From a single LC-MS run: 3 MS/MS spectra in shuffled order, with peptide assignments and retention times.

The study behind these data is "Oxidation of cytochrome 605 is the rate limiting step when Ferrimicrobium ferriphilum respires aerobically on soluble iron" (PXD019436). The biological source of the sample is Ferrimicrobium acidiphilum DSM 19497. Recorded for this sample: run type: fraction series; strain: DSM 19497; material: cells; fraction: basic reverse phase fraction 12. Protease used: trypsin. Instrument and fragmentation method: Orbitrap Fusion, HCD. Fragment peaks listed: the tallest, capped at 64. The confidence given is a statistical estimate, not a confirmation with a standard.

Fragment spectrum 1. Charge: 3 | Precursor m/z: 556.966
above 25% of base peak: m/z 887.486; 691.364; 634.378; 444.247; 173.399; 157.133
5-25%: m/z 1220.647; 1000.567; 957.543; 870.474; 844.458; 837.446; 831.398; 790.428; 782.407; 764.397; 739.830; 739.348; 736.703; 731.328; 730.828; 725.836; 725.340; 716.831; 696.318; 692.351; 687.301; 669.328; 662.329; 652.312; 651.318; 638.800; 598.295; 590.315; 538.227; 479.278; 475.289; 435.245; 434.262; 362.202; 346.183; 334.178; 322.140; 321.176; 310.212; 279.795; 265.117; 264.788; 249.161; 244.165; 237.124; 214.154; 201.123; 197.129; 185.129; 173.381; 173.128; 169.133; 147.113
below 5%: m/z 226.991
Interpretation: AITYGYLPVTDLSQK [99%]
Peaks accounted for: y1 = 147.113; y3 = 362.202; y4 = 475.289; y5 = 590.315; y6 = 691.364; y6++ = 346.183; y7 = 790.428; y8 = 887.486; y8++ = 444.247; y9 = 1000.567; y11 = 1220.647; y12++ = 692.351; b2 = 185.129; b6 = 669.328; b7 = 782.407; y8-H2O++ = 435.245; b6-H2O = 651.318; b7-H2O = 764.397; a2 = 157.133; internal-PV-CO = 169.133; internal-VT-CO = 173.128; internal-PV = 197.129; internal-VT = 201.123; internal-TY-CO = 237.124; internal-TY = 265.117; internal-LPV = 310.212; internal-TYG = 322.140; internal-GYL = 334.178
Recorded at 53.2 min

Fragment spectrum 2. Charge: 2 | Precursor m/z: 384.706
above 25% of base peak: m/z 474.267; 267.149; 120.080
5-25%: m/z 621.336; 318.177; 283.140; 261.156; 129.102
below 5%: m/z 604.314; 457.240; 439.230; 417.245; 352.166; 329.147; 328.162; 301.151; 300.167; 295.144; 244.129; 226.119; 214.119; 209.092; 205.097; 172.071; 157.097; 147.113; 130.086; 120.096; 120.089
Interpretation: FFGVGNK [99%]
Peaks accounted for: y1 = 147.113; y2 = 261.156; y3 = 318.177; y4 = 417.245; y5 = 474.267; y6 = 621.336; b2 = 295.144; b3 = 352.166; y1-H2O = 129.102; y1-NH3 = 130.086; y2-NH3 = 244.129; y3-H2O = 300.167; y3-NH3 = 301.151; y5-NH3 = 457.240; y6-NH3 = 604.314; a2 = 267.149; internal-GV = 157.097; internal-GN = 172.071; internal-FG = 205.097; internal-GVG = 214.119; internal-GVGN = 328.162; imm. F = 120.080
Recorded at 25.6 min

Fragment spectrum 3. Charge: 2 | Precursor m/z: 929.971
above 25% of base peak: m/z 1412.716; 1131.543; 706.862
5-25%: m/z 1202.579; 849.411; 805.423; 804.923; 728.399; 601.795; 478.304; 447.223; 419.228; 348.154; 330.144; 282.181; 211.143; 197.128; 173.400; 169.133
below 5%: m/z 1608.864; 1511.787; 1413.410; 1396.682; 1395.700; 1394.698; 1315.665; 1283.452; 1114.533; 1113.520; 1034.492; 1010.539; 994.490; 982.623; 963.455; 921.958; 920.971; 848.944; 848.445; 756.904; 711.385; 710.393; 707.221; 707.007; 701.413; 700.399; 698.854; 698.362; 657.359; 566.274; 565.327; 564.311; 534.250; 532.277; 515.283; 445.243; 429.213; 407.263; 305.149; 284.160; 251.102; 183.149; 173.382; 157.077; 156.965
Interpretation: YSPVPLAPANPFADANSK [99%]
Peaks accounted for: y4 = 419.228; y5 = 534.250; y8 = 849.411; y9 = 963.455; y10 = 1034.492; y11 = 1131.543; y11++ = 566.274; y12 = 1202.579; y12++ = 601.795; y13 = 1315.665; y14 = 1412.716; y14++ = 706.862; y15 = 1511.787; y16++ = 804.923; y17++ = 848.445; b2 = 251.102; b3 = 348.154; b4 = 447.223; b6 = 657.359; b7 = 728.399; b10 = 1010.539; y14-H2O = 1394.698; y14-NH3 = 1395.700; b3-H2O = 330.144; b4-H2O = 429.213; b7-H2O = 710.393; a7 = 700.399; p-H2O++ = 920.971; internal-PV-CO = 169.133; internal-PL-CO = 183.149; internal-PV = 197.128; internal-PL = 211.143; internal-PLA = 282.181; internal-SPV = 284.160; internal-PVPL = 407.263; internal-PVPLA = 478.304; internal-PLAPAN = 564.311; y16++ iso1 = 805.423; y17++ iso1 = 848.944
Recorded at 66.7 min